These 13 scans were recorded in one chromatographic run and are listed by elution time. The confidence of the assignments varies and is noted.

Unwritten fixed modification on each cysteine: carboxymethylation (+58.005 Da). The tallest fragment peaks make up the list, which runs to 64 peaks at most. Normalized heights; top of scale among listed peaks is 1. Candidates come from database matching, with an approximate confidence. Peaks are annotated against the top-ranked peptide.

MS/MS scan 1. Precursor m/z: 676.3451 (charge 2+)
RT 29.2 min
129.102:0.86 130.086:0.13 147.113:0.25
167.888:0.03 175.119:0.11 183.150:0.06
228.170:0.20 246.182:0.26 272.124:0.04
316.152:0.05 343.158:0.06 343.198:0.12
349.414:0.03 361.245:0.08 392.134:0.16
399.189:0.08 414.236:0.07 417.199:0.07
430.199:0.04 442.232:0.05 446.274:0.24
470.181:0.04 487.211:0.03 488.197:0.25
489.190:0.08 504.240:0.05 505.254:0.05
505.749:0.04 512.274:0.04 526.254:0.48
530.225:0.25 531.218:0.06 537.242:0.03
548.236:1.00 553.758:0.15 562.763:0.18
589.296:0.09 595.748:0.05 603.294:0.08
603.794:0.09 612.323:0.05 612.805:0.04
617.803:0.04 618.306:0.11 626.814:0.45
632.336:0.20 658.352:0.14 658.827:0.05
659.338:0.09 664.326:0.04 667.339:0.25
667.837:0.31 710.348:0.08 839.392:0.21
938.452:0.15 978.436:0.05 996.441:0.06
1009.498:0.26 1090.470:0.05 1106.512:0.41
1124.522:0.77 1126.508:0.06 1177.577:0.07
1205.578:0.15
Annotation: 147.11 is y1 +K; 246.18 is y2 +V; 710.35 is y6; 839.39 is y7 +E; 938.45 is y8 +V; 1009.50 is y9 +A; 505.25 is y9++; 1124.52 is y10 +D; 562.76 is y10++; 626.81 is y11++ +K; 228.17 is b2 +VK; 343.20 is b3 +D; 414.24 is b4 +A; 1106.51 is b10; 553.76 is b10++; 1205.58 is b11 +V; 603.29 is b11++; 129.10 is y1-H2O; 130.09 is y1-NH3; 617.80 is y11-H2O++; 618.31 is y11-NH3++; 1177.58 is a11; 667.34 is parent-H2O++; 667.84 is parent-NH3++; 603.79 is b11++ iso1
Putative peptide: VKDAVEQQGEVK, carrying a sodium ion in place of a proton (+21.982 Da) at an undetermined site, probability 90%

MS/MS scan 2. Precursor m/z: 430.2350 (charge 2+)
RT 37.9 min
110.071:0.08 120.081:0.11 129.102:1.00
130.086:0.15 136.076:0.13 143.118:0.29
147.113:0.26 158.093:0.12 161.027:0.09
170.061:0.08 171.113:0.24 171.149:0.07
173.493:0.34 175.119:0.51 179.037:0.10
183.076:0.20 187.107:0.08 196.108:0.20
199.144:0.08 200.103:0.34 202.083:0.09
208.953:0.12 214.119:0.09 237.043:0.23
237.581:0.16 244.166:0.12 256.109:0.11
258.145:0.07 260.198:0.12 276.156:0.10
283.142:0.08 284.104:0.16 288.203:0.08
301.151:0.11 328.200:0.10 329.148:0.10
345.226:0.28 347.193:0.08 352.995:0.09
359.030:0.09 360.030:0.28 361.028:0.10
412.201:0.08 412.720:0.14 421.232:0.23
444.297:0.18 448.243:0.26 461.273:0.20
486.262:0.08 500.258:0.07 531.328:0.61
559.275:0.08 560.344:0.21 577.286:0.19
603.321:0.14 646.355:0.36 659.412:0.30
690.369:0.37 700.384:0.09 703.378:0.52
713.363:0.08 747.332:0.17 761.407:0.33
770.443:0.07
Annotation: 175.12 is y1 +R; 288.20 is y2 +L; 345.23 is y3 +G; 444.30 is y4 +V; 531.33 is y5 +S; 646.36 is y6 +D; 703.38 is y7 +G; 214.12 is b2 +[Formyl]-KG; 329.15 is b3 +D; 158.09 is y1-NH3; 328.20 is y3-NH3; 196.11 is b2-H2O; 129.10 is a1; 301.15 is a3; 421.23 is parent-H2O++
Putative peptide: [Formyl]-KGDSVGLR, probability 90%
Modifications: formylation on the N-terminus

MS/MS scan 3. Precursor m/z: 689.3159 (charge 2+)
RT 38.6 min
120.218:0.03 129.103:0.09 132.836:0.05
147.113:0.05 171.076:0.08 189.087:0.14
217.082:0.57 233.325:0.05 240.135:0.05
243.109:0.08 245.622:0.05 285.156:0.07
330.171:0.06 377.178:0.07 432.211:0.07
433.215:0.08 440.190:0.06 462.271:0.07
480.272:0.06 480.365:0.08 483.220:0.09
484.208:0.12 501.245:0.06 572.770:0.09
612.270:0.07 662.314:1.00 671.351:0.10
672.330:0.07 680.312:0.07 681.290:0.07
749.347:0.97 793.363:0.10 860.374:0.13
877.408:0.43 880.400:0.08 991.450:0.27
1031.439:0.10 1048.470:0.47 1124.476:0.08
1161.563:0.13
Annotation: 377.18 is y3 +S[Formyl]SR; 662.31 is y6 +PST; 749.35 is y7 +S; 877.41 is y8 +Q; 991.45 is y9 +N; 1048.47 is y10 +G; 1161.56 is y11 +L; 217.08 is b2 +SE; 330.17 is b3 +L; 860.37 is y8-NH3; 1031.44 is y10-NH3; 572.77 is y11-NH3++; 483.22 is b5-H2O; 484.21 is b5-NH3; 612.27 is b6-NH3; 189.09 is a2; 680.31 is parent-H2O++; 243.11 is int. NQ; 285.16 is int. LGN
Putative peptide: SELGNQSPSTS[Formyl]SR, probability 40%; alternatively SELGNQSPSTSS[Formyl]R, probability 40%; alternatively SELGNQSPS[Formyl]TSSR, probability 5%
Too few site-determining ions to place the modification firmly.

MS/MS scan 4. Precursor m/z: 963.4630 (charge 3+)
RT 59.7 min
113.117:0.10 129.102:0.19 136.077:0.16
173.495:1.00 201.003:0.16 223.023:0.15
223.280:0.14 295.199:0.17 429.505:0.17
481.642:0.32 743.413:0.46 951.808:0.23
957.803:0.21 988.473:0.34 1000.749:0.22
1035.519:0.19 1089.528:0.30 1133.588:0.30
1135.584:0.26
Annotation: 988.47 is y9; 1089.53 is y10 +T; 743.41 is b7; 1133.59 is b10 +YQV; 129.10 is y1-H2O; 136.08 is Y immonium
Putative peptide: KQATTNVYQVQTGSEYTDTSNHSSLK isolated at M+1, probability 60%

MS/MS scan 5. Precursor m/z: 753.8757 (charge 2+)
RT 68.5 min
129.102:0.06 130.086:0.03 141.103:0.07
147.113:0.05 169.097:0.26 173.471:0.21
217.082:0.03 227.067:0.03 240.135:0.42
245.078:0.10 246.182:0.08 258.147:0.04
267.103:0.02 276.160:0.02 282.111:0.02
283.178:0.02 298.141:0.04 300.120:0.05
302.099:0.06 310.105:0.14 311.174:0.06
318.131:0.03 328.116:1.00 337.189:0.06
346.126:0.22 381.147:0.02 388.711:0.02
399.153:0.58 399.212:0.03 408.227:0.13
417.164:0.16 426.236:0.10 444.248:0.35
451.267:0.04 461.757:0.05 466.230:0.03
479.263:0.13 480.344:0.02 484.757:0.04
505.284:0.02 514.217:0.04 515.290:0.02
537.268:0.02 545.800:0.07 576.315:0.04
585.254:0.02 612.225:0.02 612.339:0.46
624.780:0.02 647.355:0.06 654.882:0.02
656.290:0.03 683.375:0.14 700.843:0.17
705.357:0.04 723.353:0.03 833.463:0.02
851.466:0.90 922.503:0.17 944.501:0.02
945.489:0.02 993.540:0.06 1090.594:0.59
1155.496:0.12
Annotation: 147.11 is y1 +K; 276.16 is y2 +E; 444.25 is y4 +PA; 515.29 is y5 +A; 612.34 is y6 +P; 683.38 is y7 +A; 851.47 is y9 +PA; 426.24 is y9++; 922.50 is y10 +A; 461.76 is y10++; 993.54 is y11 +A; 1090.59 is y12 +P; 545.80 is y12++; 245.08 is b2 +[Formyl]-SE; 346.13 is b3 +T; 417.16 is b4 +A; 514.22 is b5 +P; 585.25 is b6 +A; 656.29 is b7 +A; 129.10 is y1-H2O; 130.09 is y1-NH3; 258.15 is y2-H2O; 833.46 is y9-H2O; 227.07 is b2-H2O; 328.12 is b3-H2O; 399.15 is b4-H2O; 217.08 is a2; 318.13 is a3; 141.10 is int. AP-CO; 169.10 is int. AP; 240.14 is int. APA; 298.14 is int. PAE; 311.17 is int. APAA; 337.19 is int. PAAP; 408.23 is int. PAAPA; 466.23 is int. PAPAE; 479.26 is int. PAAPAA
Putative peptide: [Formyl]-SETAPAAPAAPAPAEK, probability 80%; alternatively S[Formyl]ETAPAAPAAPAPAEK, probability 5%
Too few site-determining ions to place the modification firmly.

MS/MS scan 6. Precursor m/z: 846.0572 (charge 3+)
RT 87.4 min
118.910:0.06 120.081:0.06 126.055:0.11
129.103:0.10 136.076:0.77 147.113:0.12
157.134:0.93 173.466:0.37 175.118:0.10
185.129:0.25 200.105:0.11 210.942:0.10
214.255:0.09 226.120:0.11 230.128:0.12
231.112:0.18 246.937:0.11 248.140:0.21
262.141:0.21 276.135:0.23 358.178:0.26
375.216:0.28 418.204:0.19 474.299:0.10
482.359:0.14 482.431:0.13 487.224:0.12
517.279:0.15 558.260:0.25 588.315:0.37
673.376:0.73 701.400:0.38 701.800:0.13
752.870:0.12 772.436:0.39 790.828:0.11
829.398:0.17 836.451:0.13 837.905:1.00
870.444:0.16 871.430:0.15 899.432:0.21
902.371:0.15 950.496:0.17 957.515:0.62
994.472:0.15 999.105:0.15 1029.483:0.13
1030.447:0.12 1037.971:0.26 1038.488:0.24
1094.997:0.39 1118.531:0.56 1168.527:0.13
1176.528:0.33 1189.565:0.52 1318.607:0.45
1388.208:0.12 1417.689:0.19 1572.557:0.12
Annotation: 147.11 is y1 +K; 262.14 is y2 +D; 474.30 is y4 +VL; 836.45 is y7 +YAQ; 950.50 is y8 +N; 994.47 is y17++; 1037.97 is y18++ +S; 1095.00 is y19++ +N; 1176.53 is y20++ +Y; 185.13 is b2 +AI; 129.10 is y1-H2O; 157.13 is a2; 136.08 is Y immonium
Putative peptide: AIYNSGQDHVQN[Deamidated]EENYAQVLDK, probability 65%; alternatively AIYNSGQDHVQ[Deamidated]NEENYAQVLDK, probability 10%; alternatively AIYNSGQ[Deamidated]DHVQNEENYAQVLDK, probability 5%
Too few site-determining ions to place the modification firmly.

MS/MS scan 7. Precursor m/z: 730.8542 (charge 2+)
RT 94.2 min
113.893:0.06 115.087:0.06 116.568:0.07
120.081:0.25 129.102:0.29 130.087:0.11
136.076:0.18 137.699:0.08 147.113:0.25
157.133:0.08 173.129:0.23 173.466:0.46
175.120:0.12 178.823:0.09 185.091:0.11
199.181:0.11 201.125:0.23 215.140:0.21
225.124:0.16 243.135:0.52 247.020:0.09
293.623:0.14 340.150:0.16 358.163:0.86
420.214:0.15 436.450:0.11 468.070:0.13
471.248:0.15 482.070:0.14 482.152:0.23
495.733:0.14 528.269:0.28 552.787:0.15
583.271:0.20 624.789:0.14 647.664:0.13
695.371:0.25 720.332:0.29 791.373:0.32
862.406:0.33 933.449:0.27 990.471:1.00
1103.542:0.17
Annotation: 147.11 is y1 +K; 420.21 is y4 +TGD; 583.27 is y5 +Y; 720.33 is y6 +H; 791.37 is y7 +A; 862.41 is y8 +A; 933.45 is y9 +A; 990.47 is y10 +G; 495.73 is y10++; 1103.54 is y11 +L; 243.14 is b2 +[Formyl]-TI; 358.16 is b3 +D; 471.25 is b4 +L; 528.27 is b5 +G; 129.10 is y1-H2O; 130.09 is y1-NH3; 225.12 is b2-H2O; 340.15 is b3-H2O; 215.14 is a2; 136.08 is Y immonium
Putative peptide: [Formyl]-TIDLGAAAHYTGDK, probability 85%
Modifications: formylation on the N-terminus

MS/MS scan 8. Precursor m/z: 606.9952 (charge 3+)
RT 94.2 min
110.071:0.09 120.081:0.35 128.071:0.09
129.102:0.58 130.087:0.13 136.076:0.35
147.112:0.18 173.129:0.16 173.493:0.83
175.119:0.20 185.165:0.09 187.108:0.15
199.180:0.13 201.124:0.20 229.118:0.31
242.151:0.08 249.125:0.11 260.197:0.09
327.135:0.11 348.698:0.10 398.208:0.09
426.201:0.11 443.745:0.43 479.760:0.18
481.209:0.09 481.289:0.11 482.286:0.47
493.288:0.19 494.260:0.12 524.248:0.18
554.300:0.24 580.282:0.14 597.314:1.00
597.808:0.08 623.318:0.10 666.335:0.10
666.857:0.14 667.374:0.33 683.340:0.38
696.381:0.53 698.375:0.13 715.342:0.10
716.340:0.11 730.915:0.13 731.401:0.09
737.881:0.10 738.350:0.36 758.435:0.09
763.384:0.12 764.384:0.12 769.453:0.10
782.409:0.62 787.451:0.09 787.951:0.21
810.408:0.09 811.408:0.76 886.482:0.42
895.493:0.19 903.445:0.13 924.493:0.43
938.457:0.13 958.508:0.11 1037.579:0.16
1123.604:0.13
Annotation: 175.12 is y1 +R; 482.29 is y4 +GHI; 597.31 is y5 +N[Deamidated]; 696.38 is y6 +V; 348.70 is y6++; 811.41 is y7 +D; 924.49 is y8 +L; 1037.58 is y9 +L; 229.12 is b2 +DI; 683.34 is b6; 782.41 is b7 +V; 895.49 is b8 +L; 1123.60 is b10 +LD; 580.28 is y5-NH3; 201.12 is a2; 426.20 is int. PDNV; 110.07 is H immonium
Putative peptide: DIKPDNVLLDVN[Deamidated]GHIR, probability 99%
Modifications: deamidation on N12

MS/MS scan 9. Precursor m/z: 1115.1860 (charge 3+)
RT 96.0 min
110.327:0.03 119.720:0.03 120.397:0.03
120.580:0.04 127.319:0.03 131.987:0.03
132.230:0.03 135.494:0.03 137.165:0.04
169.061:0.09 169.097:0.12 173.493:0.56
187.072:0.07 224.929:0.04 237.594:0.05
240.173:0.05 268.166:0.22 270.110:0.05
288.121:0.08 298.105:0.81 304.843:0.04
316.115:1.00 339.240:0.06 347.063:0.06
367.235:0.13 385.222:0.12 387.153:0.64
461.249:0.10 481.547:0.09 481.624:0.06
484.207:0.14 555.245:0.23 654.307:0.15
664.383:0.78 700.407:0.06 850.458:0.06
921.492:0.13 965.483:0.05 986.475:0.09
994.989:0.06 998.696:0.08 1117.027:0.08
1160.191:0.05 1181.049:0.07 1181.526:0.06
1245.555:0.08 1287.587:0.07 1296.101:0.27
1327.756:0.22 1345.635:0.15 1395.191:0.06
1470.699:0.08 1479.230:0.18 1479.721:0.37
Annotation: 385.22 is y3 +HTK; 850.46 is y7; 921.49 is y8 +A; 461.25 is y8++; 1327.76 is y12; 664.38 is y12++; 1181.05 is y21++; 1296.10 is y23++ +TE; 1345.64 is y24++ +V; 1479.23 is y27++ +PAV; 187.07 is b2 +[Formyl]-GT; 316.12 is b3 +E; 387.15 is b4 +A; 484.21 is b5 +P; 555.25 is b6 +A; 654.31 is b7 +V; 1287.59 is y23-NH3++; 1470.70 is y27-NH3++; 169.06 is b2-H2O; 298.11 is b3-H2O; 288.12 is a3; 169.10 is int. AP; 268.17 is int. PAV; 367.24 is int. PAVV; 1479.72 is y27++ iso1
Putative peptide: [Formyl]-GTEAPAVVTEEEDDDEETAPPVIAPRPDHTK, probability 40%

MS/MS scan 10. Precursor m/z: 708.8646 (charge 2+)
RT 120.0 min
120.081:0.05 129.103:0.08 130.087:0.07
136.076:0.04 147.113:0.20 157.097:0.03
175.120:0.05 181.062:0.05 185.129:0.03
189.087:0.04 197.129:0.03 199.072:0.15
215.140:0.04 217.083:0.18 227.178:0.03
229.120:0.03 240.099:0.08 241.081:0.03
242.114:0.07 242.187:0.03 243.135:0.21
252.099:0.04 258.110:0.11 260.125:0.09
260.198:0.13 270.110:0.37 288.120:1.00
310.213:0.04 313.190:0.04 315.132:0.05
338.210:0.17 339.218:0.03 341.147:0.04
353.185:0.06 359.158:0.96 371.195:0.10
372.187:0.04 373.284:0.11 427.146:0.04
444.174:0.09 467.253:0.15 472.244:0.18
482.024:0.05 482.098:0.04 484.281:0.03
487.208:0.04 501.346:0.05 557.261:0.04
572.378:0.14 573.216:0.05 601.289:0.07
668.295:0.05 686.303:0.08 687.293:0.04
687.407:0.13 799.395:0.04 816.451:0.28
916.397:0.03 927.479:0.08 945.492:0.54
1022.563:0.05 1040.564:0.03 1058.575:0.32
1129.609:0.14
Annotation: 147.11 is y1 +K; 260.20 is y2 +L; 373.28 is y3 +I; 501.35 is y4 +Q; 572.38 is y5 +A; 687.41 is y6 +D; 816.45 is y7 +E; 945.49 is y8 +E; 1058.58 is y9 +L; 1129.61 is y10 +A; 217.08 is b2 +[Formyl]-ST; 288.12 is b3 +A; 359.16 is b4 +A; 472.24 is b5 +L; 601.29 is b6 +E; 916.40 is b9 +EDA; 129.10 is y1-H2O; 130.09 is y1-NH3; 242.19 is y2-H2O; 927.48 is y8-H2O; 1040.56 is y9-H2O; 199.07 is b2-H2O; 270.11 is b3-H2O; 341.15 is b4-H2O; 189.09 is a2; 260.13 is a3; 185.13 is int. AL; 215.14 is int. LE-CO; 227.18 is int. IL; 243.14 is int. LE; 313.19 is int. AQI; 315.13 is int. DAQ; 444.17 is int. EDAQ; 487.21 is int. LEED
Putative peptide: [Formyl]-STAALEEDAQILK, probability 85%
Modifications: formylation on the N-terminus

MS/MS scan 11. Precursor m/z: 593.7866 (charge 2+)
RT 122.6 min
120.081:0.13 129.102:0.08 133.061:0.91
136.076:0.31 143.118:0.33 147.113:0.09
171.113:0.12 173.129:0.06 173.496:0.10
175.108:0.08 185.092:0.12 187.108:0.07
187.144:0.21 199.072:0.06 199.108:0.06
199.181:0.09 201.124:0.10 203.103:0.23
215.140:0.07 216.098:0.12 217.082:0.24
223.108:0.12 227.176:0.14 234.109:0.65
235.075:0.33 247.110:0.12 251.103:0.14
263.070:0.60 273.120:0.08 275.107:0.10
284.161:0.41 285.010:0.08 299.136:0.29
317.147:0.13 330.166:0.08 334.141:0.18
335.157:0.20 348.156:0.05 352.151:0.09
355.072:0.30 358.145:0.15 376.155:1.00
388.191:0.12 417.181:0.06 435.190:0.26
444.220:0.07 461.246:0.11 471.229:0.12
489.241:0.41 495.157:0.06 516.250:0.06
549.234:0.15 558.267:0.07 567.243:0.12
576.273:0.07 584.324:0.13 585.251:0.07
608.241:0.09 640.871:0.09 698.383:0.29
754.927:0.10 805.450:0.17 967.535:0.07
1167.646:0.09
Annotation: 133.06 is y1 +N; 234.11 is y2 +T; 335.16 is y3 +T; 585.25 is y5 +SY; 263.07 is b2 +TC; 376.16 is b3 +L; 489.24 is b4 +L; 216.10 is y2-H2O; 217.08 is y2-NH3; 317.15 is y3-H2O; 567.24 is y5-H2O; 358.15 is b3-H2O; 471.23 is b4-H2O; 235.08 is a2; 348.16 is a3; 461.25 is a4; 173.13 is int. IS-CO; 175.11 is int. TT-CO; 185.09 is int. TT-H2O; 199.18 is int. LL-CO; 201.12 is int. IS; 203.10 is int. TT; 223.11 is int. SY-CO; 227.18 is int. LL; 247.11 is int. CL-CO; 251.10 is int. SY; 275.11 is int. CL; 334.14 is int. SYT-H2O; 352.15 is int. SYT; 388.19 is int. CLL; 136.08 is Y immonium
Putative peptide: TCLLISYTTN, probability 99%
Modifications: only the fixed ones

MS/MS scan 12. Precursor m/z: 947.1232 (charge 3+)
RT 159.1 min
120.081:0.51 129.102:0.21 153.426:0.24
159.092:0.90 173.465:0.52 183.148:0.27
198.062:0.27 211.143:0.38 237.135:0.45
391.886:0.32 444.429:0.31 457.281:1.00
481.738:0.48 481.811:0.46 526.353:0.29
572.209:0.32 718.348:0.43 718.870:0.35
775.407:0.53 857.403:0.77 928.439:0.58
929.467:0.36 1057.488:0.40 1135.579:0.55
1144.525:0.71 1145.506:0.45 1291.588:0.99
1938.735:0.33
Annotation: 457.28 is y4; 857.40 is y8; 928.44 is y9 +A; 1057.49 is y10 +E; 1144.53 is y11 +S; 1291.59 is y12 +F; 237.14 is b2 +VH; 1135.58 is b10; 718.35 is b12++ +WN; 129.10 is y1-H2O; 775.41 is b7-H2O; 120.08 is F immonium; 159.09 is W immonium
Putative peptide: VHNESILDQVWNIFSEASN[Ammonia-loss]SEPVNK, probability 35%

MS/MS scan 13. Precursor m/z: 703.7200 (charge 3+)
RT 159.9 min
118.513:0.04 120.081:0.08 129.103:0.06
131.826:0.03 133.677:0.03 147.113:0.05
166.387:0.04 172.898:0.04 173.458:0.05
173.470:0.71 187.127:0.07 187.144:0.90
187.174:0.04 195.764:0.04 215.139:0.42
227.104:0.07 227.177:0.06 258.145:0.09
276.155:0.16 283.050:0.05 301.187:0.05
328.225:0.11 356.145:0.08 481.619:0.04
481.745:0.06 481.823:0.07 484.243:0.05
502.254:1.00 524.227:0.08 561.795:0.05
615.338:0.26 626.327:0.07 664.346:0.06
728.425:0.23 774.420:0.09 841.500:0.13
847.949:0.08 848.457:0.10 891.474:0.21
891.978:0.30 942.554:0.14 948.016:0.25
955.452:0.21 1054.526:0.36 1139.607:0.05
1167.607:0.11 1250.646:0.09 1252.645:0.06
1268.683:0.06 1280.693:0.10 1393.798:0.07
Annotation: 147.11 is y1 +K; 276.16 is y2 +E; 502.25 is y4 +PE; 615.34 is y5 +I; 728.43 is y6 +L; 841.50 is y7 +L; 942.55 is y8 +T; 774.42 is y14++; 847.95 is y15++ +F; 891.47 is y16++ +S; 948.02 is y17++ +L; 215.14 is b2 +TL; 328.23 is b3 +L; 955.45 is b9; 1054.53 is b10 +V; 1167.61 is b11 +I; 129.10 is y1-H2O; 258.15 is y2-H2O; 484.24 is y4-H2O; 1250.65 is b12-H2O; 187.14 is a2; 1139.61 is a11; 227.10 is int. PE; 227.18 is int. LL; 356.15 is int. PEE; 120.08 is F immonium; 848.46 is y15++ iso1; 891.98 is y16++ iso1
Putative peptide: TLLSFAQGDVITLLIPEEK + a sodium ion in place of a proton (+21.982 Da) (site open), probability 90%

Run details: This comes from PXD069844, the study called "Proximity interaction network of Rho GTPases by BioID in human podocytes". Species of origin: Homo sapiens. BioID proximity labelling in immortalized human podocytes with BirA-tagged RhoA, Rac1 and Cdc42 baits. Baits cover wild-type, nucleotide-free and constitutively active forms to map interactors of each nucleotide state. Sample details: material: immortalized podocytes, streptavidin pulldown; treatment: BioID bait Rac1; genotype: nucleotide-free mutant. Protein digestion was performed with trypsin. Instrument | Orbitrap Fusion.